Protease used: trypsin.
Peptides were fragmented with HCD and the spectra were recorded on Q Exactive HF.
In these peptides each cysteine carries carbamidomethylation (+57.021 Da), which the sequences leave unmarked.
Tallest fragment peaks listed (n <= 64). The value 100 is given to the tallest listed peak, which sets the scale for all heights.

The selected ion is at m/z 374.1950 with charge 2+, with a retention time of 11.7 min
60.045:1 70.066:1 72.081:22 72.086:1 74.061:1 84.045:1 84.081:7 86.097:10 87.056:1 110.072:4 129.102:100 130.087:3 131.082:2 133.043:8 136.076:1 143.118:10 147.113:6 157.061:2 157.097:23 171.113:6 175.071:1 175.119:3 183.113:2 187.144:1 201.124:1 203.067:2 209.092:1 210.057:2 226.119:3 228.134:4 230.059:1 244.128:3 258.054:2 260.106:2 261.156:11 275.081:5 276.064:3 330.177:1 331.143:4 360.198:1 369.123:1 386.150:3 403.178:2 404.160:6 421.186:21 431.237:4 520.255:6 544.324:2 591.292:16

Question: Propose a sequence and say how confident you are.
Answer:
1. GVAVCNK [0.99]

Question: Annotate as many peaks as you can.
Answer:
Imm-V 72.081
Imm-K-NH3 84.081
Imm-N 87.056
a(2) 129.102
y(1)-NH3 130.087
Imm-C(cam) 133.043
internal VA-CO 143.118
y(1) 147.113
b(2) 157.097
internal VA 171.113
b(3) 228.134
y(2)-NH3 244.128
internal VC 260.106
y(2) 261.156
internal CN 275.081
internal AVC 331.143
y(3)-H2O 403.178
y(3)-NH3 404.160
y(3) 421.186
y(4) 520.255
y(5) 591.292

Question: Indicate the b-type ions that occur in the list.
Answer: b2 and b3.

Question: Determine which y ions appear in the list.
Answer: y1, y2, y3, y4 and y5.

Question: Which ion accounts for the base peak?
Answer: m/z 129.102 is a(2): the first 2 residues (GV), charge 1+, minus CO.

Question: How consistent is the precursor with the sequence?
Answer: The theoretical m/z is 374.1945, which gives an error of +1.3 ppm.